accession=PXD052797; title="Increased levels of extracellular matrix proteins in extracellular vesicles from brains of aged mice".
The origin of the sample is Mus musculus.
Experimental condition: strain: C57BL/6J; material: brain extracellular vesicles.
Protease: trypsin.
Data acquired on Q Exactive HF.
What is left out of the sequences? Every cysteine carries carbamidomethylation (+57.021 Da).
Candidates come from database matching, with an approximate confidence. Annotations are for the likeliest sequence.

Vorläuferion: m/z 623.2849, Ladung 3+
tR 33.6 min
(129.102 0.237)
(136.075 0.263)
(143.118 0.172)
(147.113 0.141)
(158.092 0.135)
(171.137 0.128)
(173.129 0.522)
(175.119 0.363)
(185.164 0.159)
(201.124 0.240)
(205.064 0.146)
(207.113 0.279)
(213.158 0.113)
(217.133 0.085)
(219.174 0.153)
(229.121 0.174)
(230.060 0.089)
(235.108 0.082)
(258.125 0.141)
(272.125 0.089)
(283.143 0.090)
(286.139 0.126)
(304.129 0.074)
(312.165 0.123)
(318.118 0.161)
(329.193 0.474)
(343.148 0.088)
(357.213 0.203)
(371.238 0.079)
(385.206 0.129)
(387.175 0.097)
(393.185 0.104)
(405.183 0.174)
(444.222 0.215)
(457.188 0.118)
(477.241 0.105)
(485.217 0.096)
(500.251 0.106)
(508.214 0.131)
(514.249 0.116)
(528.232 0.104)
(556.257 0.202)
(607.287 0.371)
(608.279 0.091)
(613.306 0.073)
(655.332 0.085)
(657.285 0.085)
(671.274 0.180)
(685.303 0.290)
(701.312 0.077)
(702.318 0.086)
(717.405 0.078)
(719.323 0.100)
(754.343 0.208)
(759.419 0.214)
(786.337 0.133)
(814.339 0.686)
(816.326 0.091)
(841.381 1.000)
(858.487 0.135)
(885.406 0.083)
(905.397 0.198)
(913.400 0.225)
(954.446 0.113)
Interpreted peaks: [(136.075, "imm(Y)"), (158.092, "y1-NH3"), (173.129, "a2"), (175.119, "y1"), (201.124, "b2"), (304.129, "internal VGM[+15.9949]"), (329.193, "y3-CH4SO"), (387.175, "b4-H2O"), (393.185, "y3"), (405.183, "b4"), (444.222, "y4-CH4SO"), (500.251, "b5-H2O"), (508.214, "y4"), (671.274, "y5"), (702.318, "b7-NH3"), (841.381, "y7-CH4SO"), (905.397, "y7")]
Putative peptide: TVGM[+15.9949]LSNMISFYDM[+15.9949]AR (confidence 0.90)
Modifications: oxidation on M4 and oxidation on M14; Calculated monoisotopic mass: 1866.8314 Da; Backbone bonds with an ion: 7 of 15; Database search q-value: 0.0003; Species: Mus musculus; Observed mass: 1866.833 Da; Order taken from the database: T1-V2, G3-M4, L5-I9, S10-F11, M14-A15